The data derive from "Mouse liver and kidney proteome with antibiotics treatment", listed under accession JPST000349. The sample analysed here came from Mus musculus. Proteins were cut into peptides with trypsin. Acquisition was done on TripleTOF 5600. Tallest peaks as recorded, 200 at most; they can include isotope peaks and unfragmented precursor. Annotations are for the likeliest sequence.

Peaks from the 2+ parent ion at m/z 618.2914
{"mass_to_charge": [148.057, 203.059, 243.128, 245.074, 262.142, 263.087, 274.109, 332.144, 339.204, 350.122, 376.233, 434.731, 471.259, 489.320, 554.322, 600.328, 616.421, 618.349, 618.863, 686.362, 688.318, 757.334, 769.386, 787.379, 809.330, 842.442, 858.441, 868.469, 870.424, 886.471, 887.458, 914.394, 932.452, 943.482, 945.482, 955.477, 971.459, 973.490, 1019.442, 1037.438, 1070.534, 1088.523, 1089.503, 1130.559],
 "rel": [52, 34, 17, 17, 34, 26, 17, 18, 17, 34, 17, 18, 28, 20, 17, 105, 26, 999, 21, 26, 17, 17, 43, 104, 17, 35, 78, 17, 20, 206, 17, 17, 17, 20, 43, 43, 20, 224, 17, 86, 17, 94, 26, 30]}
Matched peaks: 245.074 y2-H2O+, 263.087 y2+, 350.122 y3+, 434.731 b8-H2O++, 769.386 b7-H2O+, 787.379 b7+, 868.469 b8-H2O+, 886.471 b8+, 955.477 b9-H2O+, 973.490 b9+, 1019.442 y9-H2O+, 1037.438 y9+, 1088.523 b10+
Likeliest peptide: VVSRDETVSDE
Reliability: 99%
Mods: none; Calculated monoisotopic mass: 1234.5677 Da; Share of listed intensity explained: 34%; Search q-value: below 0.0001; Protein match: Cytochrome P450 3A13 (Cyp3a13, Q64464); Location: 493-503; Precursor neutral mass: 1234.568 Da; Order not fixed by the main ion series: S3-T7